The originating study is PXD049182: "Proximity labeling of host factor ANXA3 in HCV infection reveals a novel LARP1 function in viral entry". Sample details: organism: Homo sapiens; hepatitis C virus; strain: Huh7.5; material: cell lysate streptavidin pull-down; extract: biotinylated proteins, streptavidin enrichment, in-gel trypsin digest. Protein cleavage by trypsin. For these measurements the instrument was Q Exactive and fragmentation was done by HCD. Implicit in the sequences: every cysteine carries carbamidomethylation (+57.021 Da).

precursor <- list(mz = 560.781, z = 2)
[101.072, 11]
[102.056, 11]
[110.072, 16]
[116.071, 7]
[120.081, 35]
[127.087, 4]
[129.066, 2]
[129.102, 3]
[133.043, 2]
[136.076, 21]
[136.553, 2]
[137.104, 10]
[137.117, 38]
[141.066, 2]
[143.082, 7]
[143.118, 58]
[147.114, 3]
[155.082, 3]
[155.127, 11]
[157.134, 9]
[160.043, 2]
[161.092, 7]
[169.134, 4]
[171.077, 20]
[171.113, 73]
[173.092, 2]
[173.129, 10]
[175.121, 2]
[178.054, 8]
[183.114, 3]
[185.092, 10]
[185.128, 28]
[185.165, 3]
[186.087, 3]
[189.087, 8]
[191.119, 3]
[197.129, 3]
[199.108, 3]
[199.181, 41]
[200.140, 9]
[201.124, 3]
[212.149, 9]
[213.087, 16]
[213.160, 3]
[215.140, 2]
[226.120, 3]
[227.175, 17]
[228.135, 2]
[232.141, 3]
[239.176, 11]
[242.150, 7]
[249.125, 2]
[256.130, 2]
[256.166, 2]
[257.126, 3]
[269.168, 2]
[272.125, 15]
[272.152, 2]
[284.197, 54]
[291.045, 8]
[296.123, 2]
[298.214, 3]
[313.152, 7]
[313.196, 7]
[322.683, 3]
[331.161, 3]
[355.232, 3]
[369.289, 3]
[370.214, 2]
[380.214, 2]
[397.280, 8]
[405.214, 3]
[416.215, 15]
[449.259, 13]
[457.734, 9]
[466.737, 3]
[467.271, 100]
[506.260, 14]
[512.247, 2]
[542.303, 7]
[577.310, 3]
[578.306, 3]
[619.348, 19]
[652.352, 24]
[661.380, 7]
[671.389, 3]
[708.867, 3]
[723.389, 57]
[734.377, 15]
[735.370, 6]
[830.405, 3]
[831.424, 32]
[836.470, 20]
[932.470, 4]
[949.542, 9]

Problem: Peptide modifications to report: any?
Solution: Yes, the peptide carries a heavy SILAC label on R10.

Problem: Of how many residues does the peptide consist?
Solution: The peptide has 10 residues.

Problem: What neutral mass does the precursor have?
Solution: 1119.547 Da, which is the difference m/z − 1.00728 multiplied by 2.

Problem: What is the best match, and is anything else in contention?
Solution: STTPDITGYR(+10) (firm, 99%)

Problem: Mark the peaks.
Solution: 136.076 is imm. Y | 161.092 is a2 | 171.077 is b2-H2O | 185.128 is y1 | 189.087 is b2 | 272.125 is b3-H2O | 331.161 is y2-NH3 | 405.214 is y3 | 416.215 is y7^2 | 457.734 is y8-H2O^2 | 466.737 is y8^2 | 506.260 is y4 | 619.348 is y5 | 734.377 is y6 | 831.424 is y7 | 932.470 is y8

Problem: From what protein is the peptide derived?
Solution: Fibronectin (FN1, P02751, Homo sapiens), residues 1198 to 1207.

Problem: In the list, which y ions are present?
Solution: y1, y3, y4, y5, y6, y7 and y8.

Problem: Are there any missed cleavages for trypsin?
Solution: No, none.